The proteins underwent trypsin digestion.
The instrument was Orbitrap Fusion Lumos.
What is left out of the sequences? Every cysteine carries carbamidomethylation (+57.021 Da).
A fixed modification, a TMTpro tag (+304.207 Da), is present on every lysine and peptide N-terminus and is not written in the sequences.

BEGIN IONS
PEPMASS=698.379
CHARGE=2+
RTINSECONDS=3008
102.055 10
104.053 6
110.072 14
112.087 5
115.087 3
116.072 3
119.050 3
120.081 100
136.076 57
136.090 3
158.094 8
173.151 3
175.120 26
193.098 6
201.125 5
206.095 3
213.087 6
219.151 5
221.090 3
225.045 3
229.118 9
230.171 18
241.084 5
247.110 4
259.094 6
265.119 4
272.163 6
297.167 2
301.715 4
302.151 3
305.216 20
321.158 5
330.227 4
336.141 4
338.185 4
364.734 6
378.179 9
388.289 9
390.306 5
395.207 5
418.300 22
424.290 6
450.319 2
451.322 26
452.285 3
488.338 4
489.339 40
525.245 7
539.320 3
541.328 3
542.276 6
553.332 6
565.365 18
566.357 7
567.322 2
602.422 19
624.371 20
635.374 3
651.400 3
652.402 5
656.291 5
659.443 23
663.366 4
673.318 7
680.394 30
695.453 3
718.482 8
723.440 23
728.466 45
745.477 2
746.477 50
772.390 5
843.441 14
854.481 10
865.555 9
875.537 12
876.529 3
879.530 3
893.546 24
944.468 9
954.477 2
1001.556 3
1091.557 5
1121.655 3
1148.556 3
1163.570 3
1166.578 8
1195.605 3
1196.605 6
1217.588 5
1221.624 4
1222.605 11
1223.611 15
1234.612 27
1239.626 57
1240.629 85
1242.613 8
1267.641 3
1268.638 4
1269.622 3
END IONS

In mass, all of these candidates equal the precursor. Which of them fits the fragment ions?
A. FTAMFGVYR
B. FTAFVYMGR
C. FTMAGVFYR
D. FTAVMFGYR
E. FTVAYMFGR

Final answer: D, FTAVMFGYR.

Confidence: secure, 99%
Labelled peaks:
m/z 104.053: M immonium
m/z 112.087: R-NH3 immonium
m/z 120.081: F immonium
m/z 136.076: Y immonium
m/z 158.094: y1-NH3
m/z 175.120: y1
m/z 272.163: internal TAV
m/z 305.216: whole tag
m/z 321.158: y2-NH3
m/z 336.141: internal MFG
m/z 338.185: y2
m/z 378.179: y3-NH3
m/z 395.207: y3
m/z 424.290: a1
m/z 452.285: b1
m/z 525.245: y4-NH3
m/z 542.276: y4
m/z 553.332: b2
m/z 624.371: b3
m/z 656.291: y5-NH3
m/z 673.318: y5
m/z 723.440: b4
m/z 772.390: y6
m/z 854.481: b5
m/z 944.468: y8
m/z 1001.556: b6
m/z 1221.624: b8